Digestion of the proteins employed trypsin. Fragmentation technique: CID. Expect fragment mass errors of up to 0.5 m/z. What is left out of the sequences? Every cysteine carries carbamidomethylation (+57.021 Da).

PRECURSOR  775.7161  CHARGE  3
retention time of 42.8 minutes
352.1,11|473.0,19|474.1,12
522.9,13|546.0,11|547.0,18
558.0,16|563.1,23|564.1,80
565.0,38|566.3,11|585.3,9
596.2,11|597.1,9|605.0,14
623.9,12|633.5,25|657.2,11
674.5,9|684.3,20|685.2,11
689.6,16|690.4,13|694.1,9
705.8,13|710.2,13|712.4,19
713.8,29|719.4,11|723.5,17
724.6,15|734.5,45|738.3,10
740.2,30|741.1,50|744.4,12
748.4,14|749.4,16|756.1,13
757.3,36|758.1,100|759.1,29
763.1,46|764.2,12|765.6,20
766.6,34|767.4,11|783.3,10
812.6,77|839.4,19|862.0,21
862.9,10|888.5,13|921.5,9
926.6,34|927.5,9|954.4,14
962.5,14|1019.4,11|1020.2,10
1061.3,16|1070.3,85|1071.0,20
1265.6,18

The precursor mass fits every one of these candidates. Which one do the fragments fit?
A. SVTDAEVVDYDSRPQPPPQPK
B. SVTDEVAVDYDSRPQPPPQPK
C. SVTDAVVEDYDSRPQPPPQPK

SVTDAEVVDYDSRPQPPPQPK, listed as A. Ion matches (b and y): 14 for A, 11 for B and 12 for C.

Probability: 0.99
Annotated peaks: 888.5 y8+; 522.9 y9++; 623.9 y11++; 705.8 y12++; 763.1 y13++; 812.6 y14++; 862.0 y15++; 926.6 y16++; 1019.4 y18++; 1070.3 y19++; 713.8 y19+++; 719.4 b13++; 585.3 b6-H2O+; 684.3 b7-H2O+; 685.2 b7-H2O+ isotope